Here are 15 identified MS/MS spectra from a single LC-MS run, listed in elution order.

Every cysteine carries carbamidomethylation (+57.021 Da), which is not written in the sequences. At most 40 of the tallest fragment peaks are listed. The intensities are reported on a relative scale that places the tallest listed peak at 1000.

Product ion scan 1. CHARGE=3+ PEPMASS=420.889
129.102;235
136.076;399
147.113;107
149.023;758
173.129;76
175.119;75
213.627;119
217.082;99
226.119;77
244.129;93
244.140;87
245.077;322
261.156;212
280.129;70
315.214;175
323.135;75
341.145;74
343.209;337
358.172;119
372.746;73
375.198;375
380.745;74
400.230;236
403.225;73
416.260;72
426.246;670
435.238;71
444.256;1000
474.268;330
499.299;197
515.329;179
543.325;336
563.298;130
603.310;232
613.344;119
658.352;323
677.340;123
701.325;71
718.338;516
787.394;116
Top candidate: RSVTVDEVNNK
Conf.: very strong
Annotated peaks: 129.102 = y1-18, 147.113 = y1, 213.627 = b4-18^2+, 217.082 = internal-DE-28, 244.129 = y2-17, 244.140 = b2, 245.077 = internal-DE, 261.156 = y2, 315.214 = a3, 343.209 = b3, 358.172 = y3-17, 375.198 = y3, 416.260 = a4, 426.246 = b4-18, 444.256 = b4, 474.268 = y4, 515.329 = a5, 543.325 = b5, 603.310 = y5, 658.352 = b6, 718.338 = y6, 787.394 = b7

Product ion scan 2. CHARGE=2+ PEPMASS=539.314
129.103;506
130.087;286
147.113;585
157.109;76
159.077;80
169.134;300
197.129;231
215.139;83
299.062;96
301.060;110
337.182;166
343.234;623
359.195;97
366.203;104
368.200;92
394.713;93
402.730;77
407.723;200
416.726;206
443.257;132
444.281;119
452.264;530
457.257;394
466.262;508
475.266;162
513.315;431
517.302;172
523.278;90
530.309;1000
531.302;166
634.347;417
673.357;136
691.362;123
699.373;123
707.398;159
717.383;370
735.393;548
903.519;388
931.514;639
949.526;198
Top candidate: RWYKTPVK
Conf.: strong
Annotated peaks: 129.103 = y1-18, 130.087 = y1-17, 147.113 = y1, 169.134 = internal-PV-28, 197.129 = internal-PV, 343.234 = y3, 359.195 = b5-18^2+, 368.200 = b5^2+, 407.723 = b6-18^2+, 416.726 = b6^2+, 444.281 = y4, 457.257 = b7-18^2+, 466.262 = b7^2+, 530.309 = precursor-18^2+, 634.347 = b4, 707.398 = a5, 717.383 = b5-18, 735.393 = b5, 903.519 = a7, 931.514 = b7

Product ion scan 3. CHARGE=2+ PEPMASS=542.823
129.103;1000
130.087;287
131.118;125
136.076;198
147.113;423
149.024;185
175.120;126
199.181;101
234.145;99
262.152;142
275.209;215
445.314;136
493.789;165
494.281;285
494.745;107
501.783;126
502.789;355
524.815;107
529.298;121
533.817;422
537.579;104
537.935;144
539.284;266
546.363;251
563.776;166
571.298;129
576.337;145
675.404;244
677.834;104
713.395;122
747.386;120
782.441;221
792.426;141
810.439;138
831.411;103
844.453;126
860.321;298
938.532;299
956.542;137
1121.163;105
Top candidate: [Gln->pyro-Glu]-QGLKETGIKK
Conf.: very strong
Annotated peaks: 129.103 = y1-18, 130.087 = y1-17, 147.113 = y1, 275.209 = y2, 445.314 = y4, 533.817 = precursor-18^2+, 539.284 = b5, 546.363 = y5, 675.404 = y6, 782.441 = a8, 792.426 = b8-18, 810.439 = b8, 938.532 = b9

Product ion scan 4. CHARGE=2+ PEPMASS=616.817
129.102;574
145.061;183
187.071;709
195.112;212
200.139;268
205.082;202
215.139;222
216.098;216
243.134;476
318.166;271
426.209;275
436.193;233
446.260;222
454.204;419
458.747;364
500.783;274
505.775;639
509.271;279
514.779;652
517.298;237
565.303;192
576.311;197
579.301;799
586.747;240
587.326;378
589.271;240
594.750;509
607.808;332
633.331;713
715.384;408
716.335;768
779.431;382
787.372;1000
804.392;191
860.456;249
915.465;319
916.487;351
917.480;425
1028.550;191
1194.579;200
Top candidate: SGATHYVAKLEG
Conf.: very strong
Annotated peaks: 145.061 = b2, 187.071 = y2-18, 200.139 = internal-AK, 205.082 = y2, 215.139 = internal-LE-28, 216.098 = b3, 243.134 = internal-LE, 318.166 = y3, 426.209 = a5, 436.193 = b5-18, 446.260 = y4, 454.204 = b5, 458.747 = y8^2+, 505.775 = b10-18^2+, 509.271 = y9^2+, 514.779 = b10^2+, 517.298 = y5, 579.301 = b11^2+, 607.808 = precursor-18^2+, 716.335 = b7, 779.431 = y7, 787.372 = b8, 915.465 = b9, 916.487 = y8, 1028.550 = b10

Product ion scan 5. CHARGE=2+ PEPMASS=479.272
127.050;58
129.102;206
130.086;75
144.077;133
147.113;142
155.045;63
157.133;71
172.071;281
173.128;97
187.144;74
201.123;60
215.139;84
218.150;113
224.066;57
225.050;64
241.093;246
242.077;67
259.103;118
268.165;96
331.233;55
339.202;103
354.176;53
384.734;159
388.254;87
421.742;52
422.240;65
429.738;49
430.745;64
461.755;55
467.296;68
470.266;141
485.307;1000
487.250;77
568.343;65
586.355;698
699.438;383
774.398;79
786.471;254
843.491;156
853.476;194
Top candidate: NGSITPGLAK
Conf.: very strong
Annotated peaks: 129.102 = y1-18, 130.086 = y1-17, 144.077 = a2, 147.113 = y1, 155.045 = b2-17, 172.071 = b2, 187.144 = internal-IT-28, 201.123 = y2-17, 215.139 = internal-IT, 218.150 = y2, 241.093 = b3-18, 242.077 = b3-17, 259.103 = b3, 268.165 = internal-PGL, 331.233 = y3, 339.202 = internal-PGLA, 354.176 = b4-18, 384.734 = y8-18^2+, 388.254 = y4, 470.266 = precursor-18^2+, 485.307 = y5, 568.343 = y6-18, 586.355 = y6, 699.438 = y7, 786.471 = y8, 843.491 = y9

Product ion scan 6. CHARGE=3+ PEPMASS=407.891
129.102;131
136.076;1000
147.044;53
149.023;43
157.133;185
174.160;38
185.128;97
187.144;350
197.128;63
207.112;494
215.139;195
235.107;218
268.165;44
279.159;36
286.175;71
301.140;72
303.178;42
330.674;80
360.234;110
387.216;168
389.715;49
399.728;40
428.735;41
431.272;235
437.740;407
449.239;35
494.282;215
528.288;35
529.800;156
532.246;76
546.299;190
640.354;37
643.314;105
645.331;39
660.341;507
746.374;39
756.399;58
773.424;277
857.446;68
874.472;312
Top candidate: YAITLNDAGRK
Conf.: very strong
Annotated peaks: 129.102 = y1-18, 136.076 = imm Y, 157.133 = internal-AI-28, 185.128 = internal-AI, 187.144 = internal-IT-28, 197.128 = internal-IT-18, 207.112 = a2, 215.139 = internal-IT, 235.107 = b2, 268.165 = internal-AIT-18, 286.175 = internal-AIT, 330.674 = y6^2+, 360.234 = y3, 387.216 = y7^2+, 428.735 = y8-18^2+, 431.272 = y4, 437.740 = y8^2+, 449.239 = b4, 494.282 = y9^2+, 528.288 = y5-18, 529.800 = y10^2+, 546.299 = y5, 643.314 = y6-17, 660.341 = y6, 756.399 = y7-17, 773.424 = y7, 857.446 = y8-17, 874.472 = y8

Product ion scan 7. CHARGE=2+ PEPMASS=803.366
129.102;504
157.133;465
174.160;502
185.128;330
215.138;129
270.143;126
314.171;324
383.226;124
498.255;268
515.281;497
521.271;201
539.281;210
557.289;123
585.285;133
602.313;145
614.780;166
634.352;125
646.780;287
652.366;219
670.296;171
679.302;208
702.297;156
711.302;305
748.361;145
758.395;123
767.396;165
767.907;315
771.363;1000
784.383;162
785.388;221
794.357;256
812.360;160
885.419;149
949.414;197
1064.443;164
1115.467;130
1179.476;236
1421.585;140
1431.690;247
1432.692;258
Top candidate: AIELDDHFENM[Oxidation]GAK
Conf.: strong
Annotated peaks: 129.102 = y1-18, 157.133 = a2, 185.128 = b2, 314.171 = b3, 614.780 = y11-64^2+, 646.780 = y11^2+, 679.302 = y12-64^2+, 702.297 = y12-18^2+, 711.302 = y12^2+, 748.361 = y7-64, 771.363 = precursor-64^2+, 794.357 = b7, 812.360 = y7, 885.419 = y8-64, 949.414 = y8, 1064.443 = y9, 1115.467 = y10-64, 1179.476 = y10, 1421.585 = y12

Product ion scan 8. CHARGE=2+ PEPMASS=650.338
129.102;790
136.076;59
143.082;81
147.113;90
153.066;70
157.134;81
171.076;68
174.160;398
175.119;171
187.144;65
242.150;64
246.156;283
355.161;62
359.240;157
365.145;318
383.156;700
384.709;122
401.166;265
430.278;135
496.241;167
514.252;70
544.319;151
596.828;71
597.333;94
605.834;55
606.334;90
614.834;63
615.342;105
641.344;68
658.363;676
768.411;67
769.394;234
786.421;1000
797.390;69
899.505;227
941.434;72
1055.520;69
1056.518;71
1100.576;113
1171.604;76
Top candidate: [Gln->pyro-Glu]-QTSTLQNNAIAR
Conf.: very strong
Annotated peaks: 175.119 = y1, 242.150 = internal-LQ, 246.156 = y2, 359.240 = y3, 383.156 = b4-18, 401.166 = b4, 430.278 = y4, 496.241 = b5-18, 514.252 = b5, 544.319 = y5, 658.363 = y6, 769.394 = y7-17, 786.421 = y7, 899.505 = y8, 941.434 = b9, 1171.604 = y11-17

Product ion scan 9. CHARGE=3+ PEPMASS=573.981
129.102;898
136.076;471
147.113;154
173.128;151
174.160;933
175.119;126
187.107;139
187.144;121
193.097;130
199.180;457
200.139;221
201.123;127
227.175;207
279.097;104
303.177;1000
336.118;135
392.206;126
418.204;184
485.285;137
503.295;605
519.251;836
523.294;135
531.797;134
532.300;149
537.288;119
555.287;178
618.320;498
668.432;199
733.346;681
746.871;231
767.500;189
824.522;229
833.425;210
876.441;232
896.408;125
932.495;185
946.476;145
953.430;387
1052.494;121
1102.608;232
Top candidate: LIAKEIVGYDVTDQR
Conf.: very strong
Annotated peaks: 136.076 = imm Y, 173.128 = internal-VT-28, 175.119 = y1, 199.180 = a2, 200.139 = internal-AK, 201.123 = internal-VT, 227.175 = b2, 279.097 = internal-YD, 303.177 = y2, 336.118 = internal-GYD, 418.204 = y3, 519.251 = y4, 618.320 = y5, 668.432 = b6, 733.346 = y6, 767.500 = b7, 824.522 = b8, 896.408 = y7, 953.430 = y8, 1052.494 = y9, 1102.608 = b10

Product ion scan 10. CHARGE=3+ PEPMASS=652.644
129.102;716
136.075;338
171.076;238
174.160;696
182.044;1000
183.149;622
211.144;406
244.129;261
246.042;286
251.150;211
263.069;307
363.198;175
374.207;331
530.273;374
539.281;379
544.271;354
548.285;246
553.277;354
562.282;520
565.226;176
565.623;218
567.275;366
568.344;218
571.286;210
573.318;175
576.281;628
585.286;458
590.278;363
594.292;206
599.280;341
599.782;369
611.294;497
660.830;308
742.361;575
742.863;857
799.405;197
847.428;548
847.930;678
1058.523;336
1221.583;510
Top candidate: DM[Oxidation]PIYVYDQTHTLSTR
Conf.: strong
Annotated peaks: 136.075 = imm Y, 263.069 = b2, 363.198 = y3, 374.207 = internal-PIY, 539.281 = internal-IYVY, 611.294 = y10^2+, 660.830 = y11^2+, 742.361 = y12^2+, 742.863 = y12^2+ M+1, 847.428 = y14^2+, 847.930 = y14^2+ M+1, 1058.523 = y9, 1221.583 = y10

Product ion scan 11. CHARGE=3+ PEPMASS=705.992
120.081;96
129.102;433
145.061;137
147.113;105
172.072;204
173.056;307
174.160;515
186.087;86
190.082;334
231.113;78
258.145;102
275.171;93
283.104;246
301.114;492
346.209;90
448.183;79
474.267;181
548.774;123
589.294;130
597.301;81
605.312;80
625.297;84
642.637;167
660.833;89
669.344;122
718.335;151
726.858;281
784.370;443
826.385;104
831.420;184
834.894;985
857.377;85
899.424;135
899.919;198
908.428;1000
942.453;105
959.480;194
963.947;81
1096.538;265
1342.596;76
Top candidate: DGQFTDDQLHQLEDQAQK
Conf.: very strong
Annotated peaks: 120.081 = imm F, 129.102 = y1-18, 145.061 = a2, 147.113 = y1, 173.056 = b2, 186.087 = internal-GQ, 258.145 = y2-17, 275.171 = y2, 283.104 = b3-18, 301.114 = b3, 346.209 = y3, 448.183 = b4, 474.267 = y4, 548.774 = y9^2+, 589.294 = y5, 605.312 = y10^2+, 660.833 = y11-17^2+, 669.344 = y11^2+, 718.335 = y6, 726.858 = y12^2+, 784.370 = y13^2+, 826.385 = y14-17^2+, 831.420 = y7, 834.894 = y14^2+, 899.424 = y15-18^2+, 899.919 = y15-17^2+, 908.428 = y15^2+, 942.453 = y8-17, 959.480 = y8, 963.947 = y16-17^2+, 1096.538 = y9

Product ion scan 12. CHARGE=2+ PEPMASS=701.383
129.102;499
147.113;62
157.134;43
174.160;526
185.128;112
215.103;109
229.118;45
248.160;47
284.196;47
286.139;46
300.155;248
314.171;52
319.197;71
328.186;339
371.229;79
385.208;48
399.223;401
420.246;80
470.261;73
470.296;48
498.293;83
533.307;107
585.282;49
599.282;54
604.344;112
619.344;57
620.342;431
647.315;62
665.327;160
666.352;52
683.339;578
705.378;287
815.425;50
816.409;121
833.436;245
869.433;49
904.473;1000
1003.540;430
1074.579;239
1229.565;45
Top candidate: VDLAVAQGDLTATK
Conf.: very strong
Annotated peaks: 129.102 = y1-18, 147.113 = y1, 157.134 = internal-LA-28, 185.128 = internal-LA, 215.103 = b2, 229.118 = internal-DL, 248.160 = y2, 284.196 = internal-LAV, 286.139 = internal-GDL, 300.155 = internal-DLA, 319.197 = y3, 328.186 = b3, 371.229 = a4, 399.223 = b4, 420.246 = y4, 470.296 = a5, 498.293 = b5, 705.378 = y7, 815.425 = y8-18, 816.409 = y8-17, 833.436 = y8, 869.433 = b9, 904.473 = y9, 1003.540 = y10, 1074.579 = y11

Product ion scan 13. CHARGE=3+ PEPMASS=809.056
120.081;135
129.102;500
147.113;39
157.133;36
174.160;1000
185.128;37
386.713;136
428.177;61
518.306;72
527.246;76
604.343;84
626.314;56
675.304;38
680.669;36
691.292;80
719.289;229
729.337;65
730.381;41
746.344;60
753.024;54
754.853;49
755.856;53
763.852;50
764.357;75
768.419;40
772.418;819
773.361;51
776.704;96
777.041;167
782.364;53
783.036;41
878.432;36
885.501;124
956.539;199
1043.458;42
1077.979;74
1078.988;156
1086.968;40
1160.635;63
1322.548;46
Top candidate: LASDNSGTSVEGM[Oxidation]GFAIPSNEVVK
Conf.: strong
Annotated peaks: 120.081 = imm F, 129.102 = y1-18, 147.113 = y1, 157.133 = a2, 185.128 = b2, 386.713 = y7^2+, 428.177 = internal-PSNE, 527.246 = internal-PSNEV, 626.314 = internal-PSNEVV, 772.418 = y7, 885.501 = y8, 956.539 = y9, 1043.458 = b11-18, 1160.635 = y11, 1322.548 = b14

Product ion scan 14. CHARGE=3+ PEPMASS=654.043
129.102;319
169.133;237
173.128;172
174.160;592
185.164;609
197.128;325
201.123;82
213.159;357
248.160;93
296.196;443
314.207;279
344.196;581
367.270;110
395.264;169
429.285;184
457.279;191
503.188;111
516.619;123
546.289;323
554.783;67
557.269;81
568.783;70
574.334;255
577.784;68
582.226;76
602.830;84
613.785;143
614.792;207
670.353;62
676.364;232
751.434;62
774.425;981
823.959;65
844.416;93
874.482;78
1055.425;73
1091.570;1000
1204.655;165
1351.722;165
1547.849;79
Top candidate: LVTVPVFLPQDEKFVTK
Conf.: very strong
Annotated peaks: 129.102 = y1-18, 169.133 = internal-VP-28, 173.128 = internal-VT-28, 185.164 = a2, 197.128 = internal-VP, 201.123 = internal-VT, 213.159 = b2, 248.160 = y2, 296.196 = b3-18, 314.207 = b3, 344.196 = internal-PVF, 395.264 = b4-18, 457.279 = internal-PVFL, 546.289 = y9^2+, 602.830 = y10^2+, 676.364 = y11^2+, 751.434 = y6, 774.425 = y13^2+, 823.959 = y14^2+, 874.482 = y15^2+, 1091.570 = y9, 1204.655 = y10, 1351.722 = y11, 1547.849 = y13

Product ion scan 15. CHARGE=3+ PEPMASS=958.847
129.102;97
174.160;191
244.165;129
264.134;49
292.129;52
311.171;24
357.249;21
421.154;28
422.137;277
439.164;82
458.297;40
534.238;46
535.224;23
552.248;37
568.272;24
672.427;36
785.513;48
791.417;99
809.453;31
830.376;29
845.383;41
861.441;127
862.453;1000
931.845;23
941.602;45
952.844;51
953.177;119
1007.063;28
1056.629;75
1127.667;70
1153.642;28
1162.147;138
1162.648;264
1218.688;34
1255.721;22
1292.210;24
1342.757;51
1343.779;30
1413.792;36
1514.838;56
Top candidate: QYM[Oxidation]LPNVAADKITASQADGVLTITLPK
Conf.: very strong
Annotated peaks: 129.102 = y1-18, 244.165 = y2, 264.134 = a2, 292.129 = b2, 311.171 = internal-PNV, 357.249 = y3, 421.154 = b3-18, 422.137 = b3-17, 439.164 = b3, 458.297 = y4, 534.238 = b4-18, 535.224 = b4-17, 552.248 = b4, 568.272 = internal-PNVAAD, 672.427 = y6, 785.513 = y7, 845.383 = b7-17, 941.602 = y9, 952.844 = precursor-18^3+, 953.177 = precursor-17^3+, 1007.063 = y20^2+, 1056.629 = y10, 1127.667 = y11, 1153.642 = y23-17^2+, 1162.147 = y23^2+, 1162.648 = y23^2+ M+1, 1218.688 = y24^2+, 1255.721 = y12, 1292.210 = y25^2+, 1342.757 = y13, 1413.792 = y14, 1514.838 = y15

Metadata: Sample conditions: organism: Lactiplantibacillus plantarum; strain: PCM 2675; material: extracellular vesicles; medium: MRS agar. Digestion: trypsin. Which instrument? Q Exactive HF.